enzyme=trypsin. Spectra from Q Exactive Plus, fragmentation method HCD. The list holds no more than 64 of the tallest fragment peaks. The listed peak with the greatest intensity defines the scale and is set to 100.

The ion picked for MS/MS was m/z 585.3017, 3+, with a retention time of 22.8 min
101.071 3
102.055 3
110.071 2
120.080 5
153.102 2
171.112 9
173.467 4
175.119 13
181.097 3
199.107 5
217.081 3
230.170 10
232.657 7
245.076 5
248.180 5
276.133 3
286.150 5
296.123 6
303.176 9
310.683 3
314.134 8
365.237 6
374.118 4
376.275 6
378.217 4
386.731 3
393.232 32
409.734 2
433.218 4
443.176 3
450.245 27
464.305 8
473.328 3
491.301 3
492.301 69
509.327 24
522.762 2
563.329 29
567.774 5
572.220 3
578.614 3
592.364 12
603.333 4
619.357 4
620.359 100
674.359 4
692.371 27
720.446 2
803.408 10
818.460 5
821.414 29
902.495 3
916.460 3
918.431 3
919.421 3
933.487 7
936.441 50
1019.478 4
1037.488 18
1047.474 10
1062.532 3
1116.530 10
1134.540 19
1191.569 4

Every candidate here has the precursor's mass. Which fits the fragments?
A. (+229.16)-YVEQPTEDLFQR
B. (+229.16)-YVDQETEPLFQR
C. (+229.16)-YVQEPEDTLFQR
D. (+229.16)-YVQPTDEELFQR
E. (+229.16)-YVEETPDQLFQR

D

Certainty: confident, 99%
Ion assignments:
175.12,y1
303.18,y2
450.25,y3
563.33,y4
692.37,y5
821.41,y6
936.44,y7
1037.49,y8
1134.54,y9
567.77,y9++
393.23,b1
492.30,b2
620.36,b3
818.46,b5
933.49,b6
1062.53,b7
1191.57,b8
286.15,y2-NH3
433.22,y3-NH3
674.36,y5-H2O
803.41,y6-H2O
918.43,y7-H2O
919.42,y7-NH3
1019.48,y8-H2O
1116.53,y9-H2O
603.33,b3-NH3
916.46,b6-NH3
365.24,a1
464.31,a2
592.36,a3
171.11,internal-PT-CO
181.10,internal-PT-H2O
199.11,internal-PT
217.08,internal-TD
245.08,internal-DE
276.13,internal-FQ
296.12,internal-PTD-H2O
314.13,internal-PTD
374.12,internal-DEE
443.18,internal-PTDE
572.22,internal-PTDEE
101.07,imm Q
102.06,imm E
120.08,imm F
230.17,cleaved tag